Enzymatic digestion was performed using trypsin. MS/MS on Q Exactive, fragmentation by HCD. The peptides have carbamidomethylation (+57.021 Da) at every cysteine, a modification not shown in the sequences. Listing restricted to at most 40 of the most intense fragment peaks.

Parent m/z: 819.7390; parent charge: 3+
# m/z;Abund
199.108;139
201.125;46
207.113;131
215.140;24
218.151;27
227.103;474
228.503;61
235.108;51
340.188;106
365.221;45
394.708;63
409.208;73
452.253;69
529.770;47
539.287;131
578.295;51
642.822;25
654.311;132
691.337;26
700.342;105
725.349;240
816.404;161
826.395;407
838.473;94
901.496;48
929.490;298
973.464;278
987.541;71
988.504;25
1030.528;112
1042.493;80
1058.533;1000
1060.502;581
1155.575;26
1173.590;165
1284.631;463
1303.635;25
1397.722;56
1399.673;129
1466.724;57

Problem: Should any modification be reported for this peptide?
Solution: None to report.

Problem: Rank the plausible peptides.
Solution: SFYRYVLEPEISFTADSSFAK
Posterior probability: 99%
Not ruled out: nothing close

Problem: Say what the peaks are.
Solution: [(199.11, "int EP-28"), (201.13, "y2-17"), (207.11, "a2"), (218.15, "y2"), (227.10, "int EP"), (235.11, "b2"), (340.19, "int LEP"), (365.22, "y3"), (452.25, "y4"), (529.77, "b8^2+"), (539.29, "y5"), (578.30, "b9^2+"), (642.82, "b10^2+"), (654.31, "y6"), (691.34, "y13-18^2+"), (700.34, "y13^2+"), (725.35, "y7"), (816.40, "b6"), (826.40, "y8"), (901.50, "a7"), (929.49, "b7"), (973.46, "y9"), (1030.53, "y18^2+"), (1042.49, "y10-18"), (1058.53, "b8"), (1060.50, "y10"), (1155.58, "b9"), (1173.59, "y11"), (1284.63, "b10"), (1397.72, "b11"), (1399.67, "y13"), (1466.72, "b12-18")]

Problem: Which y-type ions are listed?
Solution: y2, y3, y4, y5, y6, y7, y8, y9, y10, y11, y13 and y18.